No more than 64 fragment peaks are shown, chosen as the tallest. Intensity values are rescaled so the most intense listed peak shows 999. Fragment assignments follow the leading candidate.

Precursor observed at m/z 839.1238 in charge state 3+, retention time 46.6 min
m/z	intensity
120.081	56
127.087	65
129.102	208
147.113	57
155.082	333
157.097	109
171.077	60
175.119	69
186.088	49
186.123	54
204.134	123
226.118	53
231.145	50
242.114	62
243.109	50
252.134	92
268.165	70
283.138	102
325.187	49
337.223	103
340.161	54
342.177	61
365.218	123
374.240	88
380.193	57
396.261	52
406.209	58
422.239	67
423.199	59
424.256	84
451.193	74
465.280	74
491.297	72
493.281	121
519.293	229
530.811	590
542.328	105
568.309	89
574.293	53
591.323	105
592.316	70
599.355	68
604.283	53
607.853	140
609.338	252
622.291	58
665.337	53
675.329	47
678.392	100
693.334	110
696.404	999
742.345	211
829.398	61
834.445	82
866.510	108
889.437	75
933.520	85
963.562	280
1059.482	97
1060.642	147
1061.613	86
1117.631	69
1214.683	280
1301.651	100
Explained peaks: y1 +K (147.11), y2 +G (204.13), y4 +GL (374.24), y6 +PA (542.33), y7 +G (599.36), y8 +P (696.40), y10 +GL (866.51), y11 +P (963.56), y12²⁺ +P (530.81), y13 +G (1117.63), y14 +P (1214.68), y14²⁺ (607.85), b2 +GV (157.10), b4 +GQ (342.18), b7 +PGL (609.34), b10 +PGA (834.45), b16 (1301.65), b7-H2O (591.32), b7-NH3 (592.32), a2 (129.10), a3 (186.12), internal PG-CO (127.09), internal PG (155.08), internal GQ (186.09), internal QP (226.12), internal GQG (243.11), internal PGP (252.13), internal PGL (268.17), internal GQP (283.14), internal GLPG (325.19), internal GQPG (340.16), internal PGLP (365.22), internal PGAPG (380.19), internal PGPPG (406.21), internal PGLPG (422.24), internal PGPPGL (519.29)
Candidates:
1) GVGQPGLPGAPGQGGAPGPPGLPGPAGLGK, good
Chemical formula: C112H179N33O33; Backbone bonds with an ion: 15 of 29; Species: Homo sapiens

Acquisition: The biological material was derived from Homo sapiens. For these spectra the fragmentation method was HCD.